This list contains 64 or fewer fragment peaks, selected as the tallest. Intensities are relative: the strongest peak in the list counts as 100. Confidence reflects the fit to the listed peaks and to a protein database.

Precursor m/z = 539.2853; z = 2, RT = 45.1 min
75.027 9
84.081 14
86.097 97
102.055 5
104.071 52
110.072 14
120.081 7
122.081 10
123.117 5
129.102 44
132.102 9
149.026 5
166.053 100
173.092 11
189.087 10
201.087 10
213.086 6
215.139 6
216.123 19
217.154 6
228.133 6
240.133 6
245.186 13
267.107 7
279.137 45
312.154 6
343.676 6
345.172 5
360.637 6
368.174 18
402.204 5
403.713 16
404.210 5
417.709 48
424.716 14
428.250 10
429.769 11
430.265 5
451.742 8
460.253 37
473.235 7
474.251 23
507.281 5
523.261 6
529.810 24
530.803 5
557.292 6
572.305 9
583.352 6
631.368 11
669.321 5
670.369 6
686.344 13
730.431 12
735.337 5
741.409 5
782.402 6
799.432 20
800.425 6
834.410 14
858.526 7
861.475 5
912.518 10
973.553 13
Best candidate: SEKQVNILM[Oxidation] (confidence 0.98)
Elemental formula: C45H80N12O16S
Calculated monoisotopic mass: 1076.5536 Da
Precursor error: +2.3 ppm
Protein: Exocyst complex component 1 (EXOC1, Q9NV70)
Residues whose order the peaks leave open: S1-E2
Ions assigned: imm K-NH3 at 84.081 | imm L/I at 86.097 | imm E at 102.055 | y1+ at 166.053 | a2+ at 189.087 | y2-CH4SO+ at 215.139 | y2+ at 279.137 | b6++ at 343.676 | b3+ at 345.172 | b4+ at 473.235 | precursor-CH4SO++ at 507.281 | b5+ at 572.305 | b6-NH3+ at 669.321 | b6+ at 686.344 | b7-NH3+ at 782.402 | b7+ at 799.432 | y7+ at 861.475 | b8+ at 912.518

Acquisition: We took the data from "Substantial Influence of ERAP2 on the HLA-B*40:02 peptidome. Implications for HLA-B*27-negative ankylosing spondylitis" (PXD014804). Species of origin: Homo sapiens. Sample details: strain: HMy2.C1R transfected with HLA-B*40:02; material: B lymphoblastoid cells; extract: HLA class I-bound peptides (W6/32 immunoaffinity, acid elution). No protease was added before measurement. Mass spectrometer Q Exactive, fragmentation HCD.